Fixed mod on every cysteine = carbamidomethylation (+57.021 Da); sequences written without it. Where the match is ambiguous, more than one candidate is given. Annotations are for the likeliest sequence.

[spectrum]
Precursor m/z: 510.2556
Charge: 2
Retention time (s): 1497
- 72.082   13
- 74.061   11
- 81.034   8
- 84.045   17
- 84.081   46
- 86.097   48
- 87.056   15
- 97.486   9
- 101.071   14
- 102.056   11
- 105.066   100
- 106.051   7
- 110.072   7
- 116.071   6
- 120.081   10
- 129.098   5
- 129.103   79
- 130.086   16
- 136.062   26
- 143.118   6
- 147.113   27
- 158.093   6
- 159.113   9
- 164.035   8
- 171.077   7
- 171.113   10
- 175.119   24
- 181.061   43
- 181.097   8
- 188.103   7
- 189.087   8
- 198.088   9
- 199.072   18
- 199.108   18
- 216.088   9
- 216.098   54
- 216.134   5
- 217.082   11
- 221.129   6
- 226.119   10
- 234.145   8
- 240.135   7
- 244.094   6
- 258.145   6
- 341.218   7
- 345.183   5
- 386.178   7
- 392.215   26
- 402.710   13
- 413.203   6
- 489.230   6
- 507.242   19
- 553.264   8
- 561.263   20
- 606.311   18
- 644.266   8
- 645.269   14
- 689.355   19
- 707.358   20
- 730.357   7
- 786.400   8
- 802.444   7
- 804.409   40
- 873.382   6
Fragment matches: 147.113 y(1); 234.145 y(2); 392.215 y(4); 507.242 y(5); 606.311 y(6); 707.358 y(7); 804.409 y(8); 402.710 y(8)^2; 216.098 b(2); 129.103 y(1)-H2O; 130.086 y(1)-NH3; 216.134 y(2)-H2O; 489.230 y(5)-H2O; 786.400 y(8)-H2O; 198.088 b(2)-H2O; 199.072 b(2)-NH3; 188.103 a(2); 413.203 int PTVD; 72.082 Imm-V; 74.061 Imm-T; 84.045 Imm-Q-NH3; 84.081 Imm-K-NH3; 101.071 Imm-Q
Likeliest peptide: SQPTVDGTSK
How sure: near certain, 99%
Precursor neutral mass: 1018.497 Da | Order taken from the database: S1-Q2, G7-T8

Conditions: Sample details: organism: Montipora capitata; material: coral tissue and skeletal matrix. Digested with trypsin. Instrument = Q Exactive; fragmentation = HCD.